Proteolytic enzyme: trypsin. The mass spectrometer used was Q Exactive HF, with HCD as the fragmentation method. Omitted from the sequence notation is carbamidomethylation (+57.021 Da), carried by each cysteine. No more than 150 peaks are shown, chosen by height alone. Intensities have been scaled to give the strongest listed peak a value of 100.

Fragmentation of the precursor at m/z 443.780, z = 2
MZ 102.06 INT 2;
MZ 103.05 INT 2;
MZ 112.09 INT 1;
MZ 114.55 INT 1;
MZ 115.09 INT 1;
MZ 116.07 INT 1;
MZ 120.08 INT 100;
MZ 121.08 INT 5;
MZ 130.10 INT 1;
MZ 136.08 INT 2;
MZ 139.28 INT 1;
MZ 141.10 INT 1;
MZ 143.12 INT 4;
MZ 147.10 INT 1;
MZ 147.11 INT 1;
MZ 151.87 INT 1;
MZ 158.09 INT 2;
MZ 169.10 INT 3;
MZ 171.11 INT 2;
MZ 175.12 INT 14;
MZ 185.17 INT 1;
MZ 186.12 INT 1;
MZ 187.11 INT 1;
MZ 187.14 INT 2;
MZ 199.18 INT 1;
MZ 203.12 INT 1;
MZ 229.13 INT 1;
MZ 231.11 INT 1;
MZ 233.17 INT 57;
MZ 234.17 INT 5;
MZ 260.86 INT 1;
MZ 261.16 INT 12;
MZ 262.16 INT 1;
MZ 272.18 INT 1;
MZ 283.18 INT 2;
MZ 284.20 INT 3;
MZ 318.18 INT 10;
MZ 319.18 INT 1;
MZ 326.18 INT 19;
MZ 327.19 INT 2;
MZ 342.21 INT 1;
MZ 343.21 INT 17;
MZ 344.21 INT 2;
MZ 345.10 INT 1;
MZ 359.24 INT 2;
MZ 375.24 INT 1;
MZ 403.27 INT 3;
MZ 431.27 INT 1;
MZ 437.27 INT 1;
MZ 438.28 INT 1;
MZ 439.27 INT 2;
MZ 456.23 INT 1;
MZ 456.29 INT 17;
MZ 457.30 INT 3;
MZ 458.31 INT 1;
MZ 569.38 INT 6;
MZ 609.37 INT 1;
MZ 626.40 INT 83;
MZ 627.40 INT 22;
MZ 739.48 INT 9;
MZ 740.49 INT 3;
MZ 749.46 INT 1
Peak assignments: 175.12 is y1 | 343.21 is y3 | 456.29 is y4 | 569.38 is y5 | 626.40 is y6 | 739.48 is y7 | 261.16 is b2 | 318.18 is b3 | 431.27 is b4 | 158.09 is y1-NH3 | 229.13 is y2-NH3 | 326.18 is y3-NH3 | 438.28 is y4-H2O | 439.27 is y4-NH3 | 609.37 is y6-NH3 | 233.17 is a2 | 403.27 is a4 | 141.10 is internal PA-CO | 143.12 is internal LG-CO | 169.10 is internal PA | 171.11 is internal LG | 284.20 is internal LGI | 112.09 is Imm-R-NH3 | 120.08 is Imm-F | 121.08 is Imm-F iso1 | 234.17 is a2 iso1 | 262.16 is b2 iso1 | 319.18 is b3 iso1 | 327.19 is y3-NH3 iso1 | 344.21 is y3 iso1 | 457.30 is y4 iso1 | 627.40 is y6 iso1 | 740.49 is y7 iso1
Candidate: FLGIIPAR (prob. 99%)
Modifications: none; Elemental formula: C43H71N11O9; Monoisotopic mass: 885.5436 Da; Explained intensity: 93%; Bonds covered: 6 of 7; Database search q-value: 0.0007; Residues whose order the peaks leave open: P6-A7